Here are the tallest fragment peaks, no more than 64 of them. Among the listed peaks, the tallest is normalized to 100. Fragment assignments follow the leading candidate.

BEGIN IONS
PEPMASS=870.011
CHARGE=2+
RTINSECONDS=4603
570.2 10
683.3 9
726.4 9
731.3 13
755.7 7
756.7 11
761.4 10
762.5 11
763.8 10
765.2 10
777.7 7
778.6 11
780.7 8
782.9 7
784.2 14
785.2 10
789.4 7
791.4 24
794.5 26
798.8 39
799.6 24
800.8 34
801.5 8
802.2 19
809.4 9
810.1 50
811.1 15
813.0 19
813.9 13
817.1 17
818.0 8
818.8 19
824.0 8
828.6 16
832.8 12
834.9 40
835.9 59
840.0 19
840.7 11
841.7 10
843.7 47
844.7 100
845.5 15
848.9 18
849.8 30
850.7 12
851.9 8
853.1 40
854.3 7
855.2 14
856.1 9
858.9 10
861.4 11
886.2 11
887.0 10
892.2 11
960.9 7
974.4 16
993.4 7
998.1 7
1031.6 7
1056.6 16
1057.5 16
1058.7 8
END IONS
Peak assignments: none
Candidates: no reliable match

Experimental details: Proteins were digested with trypsin. Spectra were acquired by CID fragmentation. Low-resolution MS/MS; allow 0.5 m/z on fragment masses.